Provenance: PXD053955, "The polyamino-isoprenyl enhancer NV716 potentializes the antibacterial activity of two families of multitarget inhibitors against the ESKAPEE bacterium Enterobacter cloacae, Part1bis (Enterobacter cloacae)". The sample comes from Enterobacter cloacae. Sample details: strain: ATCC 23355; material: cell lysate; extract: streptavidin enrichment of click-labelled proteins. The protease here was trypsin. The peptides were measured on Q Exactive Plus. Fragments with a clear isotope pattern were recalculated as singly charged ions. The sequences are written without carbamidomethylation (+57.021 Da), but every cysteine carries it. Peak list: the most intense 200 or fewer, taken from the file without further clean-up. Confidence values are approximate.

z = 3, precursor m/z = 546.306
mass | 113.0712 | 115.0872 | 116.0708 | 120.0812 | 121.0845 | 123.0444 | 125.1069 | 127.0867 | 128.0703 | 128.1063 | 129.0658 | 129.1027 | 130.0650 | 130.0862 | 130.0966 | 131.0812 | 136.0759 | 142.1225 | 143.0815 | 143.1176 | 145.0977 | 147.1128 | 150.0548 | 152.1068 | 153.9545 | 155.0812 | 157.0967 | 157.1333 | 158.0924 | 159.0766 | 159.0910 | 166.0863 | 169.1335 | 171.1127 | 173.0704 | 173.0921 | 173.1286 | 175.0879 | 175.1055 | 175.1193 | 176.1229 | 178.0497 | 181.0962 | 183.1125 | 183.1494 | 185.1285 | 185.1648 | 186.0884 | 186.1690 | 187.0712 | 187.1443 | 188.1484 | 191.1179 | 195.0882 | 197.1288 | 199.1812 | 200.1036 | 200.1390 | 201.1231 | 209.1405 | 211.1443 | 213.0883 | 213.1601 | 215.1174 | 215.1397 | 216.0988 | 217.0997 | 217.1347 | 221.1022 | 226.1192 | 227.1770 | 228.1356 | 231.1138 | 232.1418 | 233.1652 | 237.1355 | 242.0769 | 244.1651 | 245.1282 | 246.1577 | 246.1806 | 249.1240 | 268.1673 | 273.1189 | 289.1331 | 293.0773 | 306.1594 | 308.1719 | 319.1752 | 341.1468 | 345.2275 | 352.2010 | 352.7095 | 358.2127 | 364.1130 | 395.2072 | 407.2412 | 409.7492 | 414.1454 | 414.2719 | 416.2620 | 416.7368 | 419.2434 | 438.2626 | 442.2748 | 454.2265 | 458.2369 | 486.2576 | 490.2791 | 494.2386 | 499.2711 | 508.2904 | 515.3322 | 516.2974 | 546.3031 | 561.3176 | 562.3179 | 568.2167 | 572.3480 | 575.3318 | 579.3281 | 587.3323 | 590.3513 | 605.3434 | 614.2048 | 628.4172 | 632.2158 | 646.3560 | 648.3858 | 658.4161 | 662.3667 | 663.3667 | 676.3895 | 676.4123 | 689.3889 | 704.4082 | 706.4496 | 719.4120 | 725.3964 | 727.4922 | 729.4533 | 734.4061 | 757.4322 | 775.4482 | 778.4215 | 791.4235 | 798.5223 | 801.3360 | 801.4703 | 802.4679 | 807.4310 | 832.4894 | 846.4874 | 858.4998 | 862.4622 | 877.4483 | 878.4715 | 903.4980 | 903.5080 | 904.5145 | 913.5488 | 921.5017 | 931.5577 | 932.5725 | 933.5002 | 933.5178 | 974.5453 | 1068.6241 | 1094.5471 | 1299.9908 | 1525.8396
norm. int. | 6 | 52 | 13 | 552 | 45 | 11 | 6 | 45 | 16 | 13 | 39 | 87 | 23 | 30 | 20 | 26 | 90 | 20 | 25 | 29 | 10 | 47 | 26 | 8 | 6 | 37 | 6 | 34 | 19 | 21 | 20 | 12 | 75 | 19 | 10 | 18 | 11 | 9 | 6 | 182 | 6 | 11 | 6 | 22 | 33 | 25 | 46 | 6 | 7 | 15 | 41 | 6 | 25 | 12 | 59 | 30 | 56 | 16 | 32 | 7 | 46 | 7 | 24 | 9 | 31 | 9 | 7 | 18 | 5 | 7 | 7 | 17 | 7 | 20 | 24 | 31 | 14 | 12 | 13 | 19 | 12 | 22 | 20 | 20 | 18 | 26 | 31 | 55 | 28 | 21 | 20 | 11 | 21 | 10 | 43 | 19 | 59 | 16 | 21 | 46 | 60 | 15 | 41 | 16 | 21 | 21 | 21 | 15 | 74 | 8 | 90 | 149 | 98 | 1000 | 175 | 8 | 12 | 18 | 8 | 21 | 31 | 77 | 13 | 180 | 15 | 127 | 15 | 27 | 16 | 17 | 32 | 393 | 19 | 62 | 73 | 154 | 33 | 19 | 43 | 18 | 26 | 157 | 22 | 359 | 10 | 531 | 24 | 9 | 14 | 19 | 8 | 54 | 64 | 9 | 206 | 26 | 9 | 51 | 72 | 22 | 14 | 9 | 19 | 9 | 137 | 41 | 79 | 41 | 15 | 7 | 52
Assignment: LGHVTPVAAGAFPLMR
Assignment confidence: confident
PTMs: none; Molecular formula: C75H121N21O18S; Calculated monoisotopic mass: 1635.8919 Da; Explained intensity: 68%; Cleavages seen: 14 of 15; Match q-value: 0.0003; Source protein: 2-octaprenyl-3-methyl-6-methoxy-1,4-benzoquinol hydroxylase (ubiF, A0A7H8UMT8); Protein's organism: Enterobacter cloacae; Observed mass: 1635.896 Da
Assigned peaks: 115.0872 AA-CO internal; 120.0812 immonium F; 121.0845 immonium F 13C; 129.0658 AG internal; 143.0815 AA internal; 143.1176 a2; 158.0924 y1-NH3; 169.1335 PV-CO internal; 171.1127 b2; 173.1286 VT-CO internal; 175.1193 y1; 176.1229 y1 13C; 183.1125 VT-H2O internal; 183.1494 PL-CO internal; 195.0882 GH internal; 197.1288 PV internal; 200.1036 AAG internal; 201.1231 VT internal; 209.1405 HV-CO internal; 211.1443 PL internal; 217.1347 FP-CO internal; 237.1355 HV internal; 245.1282 FP internal; 268.1673 PVA internal; 289.1331 y2-NH3; 306.1594 y2; 308.1719 b3; 352.7095 b7^2; 358.2127 FPL internal; 395.2072 GHVT internal; 407.2412 b4; 419.2434 y3; 490.2791 b5-H2O; 499.2711 y4-NH3; 508.2904 b5; 516.2974 y4; 546.3031 precursor^3; 587.3323 b6-H2O; 605.3434 b6; 663.3667 y5; 676.4123 a7; 704.4082 b7; 725.3964 y14-NH3^2; 734.4061 y6; 757.4322 b8-H2O; 775.4482 b8; 791.4235 y7; 846.4874 b9; 862.4622 y8; 903.5080 b10; 904.5145 b10 13C; 933.5002 y9; 974.5453 b11